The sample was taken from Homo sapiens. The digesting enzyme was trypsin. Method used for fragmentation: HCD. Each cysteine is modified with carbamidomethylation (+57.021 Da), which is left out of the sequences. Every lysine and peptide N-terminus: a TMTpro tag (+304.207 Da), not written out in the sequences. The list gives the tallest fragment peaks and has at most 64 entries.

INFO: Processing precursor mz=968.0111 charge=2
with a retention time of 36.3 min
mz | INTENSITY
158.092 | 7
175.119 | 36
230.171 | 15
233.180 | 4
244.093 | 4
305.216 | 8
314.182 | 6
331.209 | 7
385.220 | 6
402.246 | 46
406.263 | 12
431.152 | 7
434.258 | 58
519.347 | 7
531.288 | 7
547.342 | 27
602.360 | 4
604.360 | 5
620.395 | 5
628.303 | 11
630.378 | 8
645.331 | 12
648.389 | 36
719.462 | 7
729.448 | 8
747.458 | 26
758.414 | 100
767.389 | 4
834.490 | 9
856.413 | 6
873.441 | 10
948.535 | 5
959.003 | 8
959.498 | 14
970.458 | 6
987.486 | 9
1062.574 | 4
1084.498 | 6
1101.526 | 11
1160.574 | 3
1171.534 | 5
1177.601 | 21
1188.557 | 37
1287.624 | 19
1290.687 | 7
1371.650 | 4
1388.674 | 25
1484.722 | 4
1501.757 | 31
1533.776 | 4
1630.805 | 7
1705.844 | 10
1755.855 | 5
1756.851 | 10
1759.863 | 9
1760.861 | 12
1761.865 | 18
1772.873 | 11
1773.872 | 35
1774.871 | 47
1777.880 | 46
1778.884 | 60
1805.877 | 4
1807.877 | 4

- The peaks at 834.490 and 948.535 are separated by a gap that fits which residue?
  For a gap of 114.045, the match is asparagine (N), with residue mass 114.043.

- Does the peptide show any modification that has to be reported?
  None.

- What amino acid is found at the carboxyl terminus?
  Residue: arginine (R).

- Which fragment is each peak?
  175.119 y1
331.209 y3
402.246 y4
531.288 y5
645.331 y6
758.414 y7
873.441 y8
987.486 y9
1101.526 y10
1188.557 y11
1287.624 y12
1388.674 y13
1501.757 y14
434.258 b1
547.342 b2
648.389 b3
747.458 b4
834.490 b5
948.535 b6
1062.574 b7
1177.601 b8
1290.687 b9
1533.776 b11
158.092 y1-NH3
314.182 y3-NH3
385.220 y4-NH3
628.303 y6-NH3
856.413 y8-NH3
970.458 y9-NH3
1084.498 y10-NH3
1171.534 y11-NH3
1371.650 y13-NH3
1484.722 y14-NH3
630.378 b3-H2O
729.448 b4-H2O
1160.574 b8-NH3
406.263 a1
519.347 a2
620.395 a3
719.462 a4
959.003 p-H2O 2+
959.498 p-NH3 2+
244.093 internal NE
431.152 internal SNND
305.216 tag ion

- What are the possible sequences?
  {"ELTVSNNDINEAGVR": 0.99}

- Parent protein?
  Ribonuclease inhibitor (RNH1, P13489), residues 174 to 188.

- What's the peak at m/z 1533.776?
  Ion b11 is the peak at m/z 1533.776: the first 11 residues (ELTVSNNDINE), charge 1+.

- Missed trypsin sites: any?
  None present.

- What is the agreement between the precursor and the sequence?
  Calc. m/z 968.0088, error +2.4 ppm.